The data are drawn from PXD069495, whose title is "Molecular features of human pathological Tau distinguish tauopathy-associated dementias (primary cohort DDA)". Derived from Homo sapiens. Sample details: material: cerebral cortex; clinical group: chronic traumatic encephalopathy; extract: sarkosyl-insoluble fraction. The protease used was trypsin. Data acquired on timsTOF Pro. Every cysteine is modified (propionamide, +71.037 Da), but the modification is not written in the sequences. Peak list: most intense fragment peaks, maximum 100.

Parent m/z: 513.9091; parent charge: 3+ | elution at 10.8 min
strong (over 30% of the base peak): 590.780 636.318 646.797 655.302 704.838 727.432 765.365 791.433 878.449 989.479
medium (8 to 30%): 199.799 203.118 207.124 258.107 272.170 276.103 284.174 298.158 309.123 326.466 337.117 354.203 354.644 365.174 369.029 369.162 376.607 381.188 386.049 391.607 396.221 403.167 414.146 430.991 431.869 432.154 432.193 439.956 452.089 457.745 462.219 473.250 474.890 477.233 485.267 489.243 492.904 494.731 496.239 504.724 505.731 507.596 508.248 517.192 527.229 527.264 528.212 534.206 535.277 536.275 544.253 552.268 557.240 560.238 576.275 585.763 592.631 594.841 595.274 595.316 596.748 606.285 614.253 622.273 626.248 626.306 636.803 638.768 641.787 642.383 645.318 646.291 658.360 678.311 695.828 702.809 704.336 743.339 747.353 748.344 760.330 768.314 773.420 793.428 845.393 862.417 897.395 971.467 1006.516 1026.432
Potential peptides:
* MVECQLETHNHK (confidence 0.99)
Formula: C63H102N20O21S2; Calculated mass: 1538.6970 Da; Precursor error: +5.5 ppm; Bond coverage: 9 of 11; Protein match: Serine/threonine-protein kinase WNK2 (WNK2, Q9Y3S1); Position in protein: 1201-1212
Interpreted peaks: 655.302 [y10++], 765.365 [y6], 636.318 [y5], 704.838 [y11++], 878.449 [y7], 590.780 [y9++], 989.479 [y8-NH3], 1006.516 [y8], 284.174 [y2], 381.188 [y3-NH3], 748.344 [y6-NH3], 695.828 [y11-H2O++], 646.291 [y10-H2O++], 432.154 [int(ECQ)], 747.353 [y6-H2O], 535.277 [y4], 414.146 [int(ECQ-H2O)], 403.167 [int(VEC)], 534.206 [b4]